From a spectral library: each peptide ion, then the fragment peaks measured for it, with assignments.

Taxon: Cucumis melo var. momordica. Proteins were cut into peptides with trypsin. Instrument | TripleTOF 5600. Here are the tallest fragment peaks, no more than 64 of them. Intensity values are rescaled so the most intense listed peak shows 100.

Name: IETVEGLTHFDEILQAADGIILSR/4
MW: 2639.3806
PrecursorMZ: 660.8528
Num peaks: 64
102.059 8
120.082 28 immonium F
129.106 9
130.068 9
143.101 11
157.100 8
173.130 12
175.123 14
185.108 9
215.138 25 a2
242.151 11 int. LQ
243.137 38 b2
245.131 11
262.151 11 y2
323.139 9
326.172 11 b3-H2O
330.168 11 int. ETV
344.180 12 b3
345.162 6
375.236 24 y3
397.245 9
400.218 6
417.202 8
425.221 8
488.319 79 y4
496.267 6
563.269 8
601.403 11 y5
602.250 6
602.409 12
630.253 6
643.390 12
645.356 11
658.427 79 y6
671.308 9
686.332 14 b12++
686.824 17
716.388 9
729.364 9
734.357 8
773.455 100 y7
800.357 11
844.490 42 y8
885.440 8
899.480 7 y16++
911.400 8
913.431 8
915.529 84 y9
929.393 8
934.420 8
1000.473 6
1014.502 6
1026.551 12 y10-NH3
1028.451 6
1128.577 8
1129.530 34
1141.577 12
1155.580 12
1242.616 19 b11
1258.563 13
1355.692 11
1371.650 28 b12
1484.734 18 b13
1484.739 37
Est. probability: 99%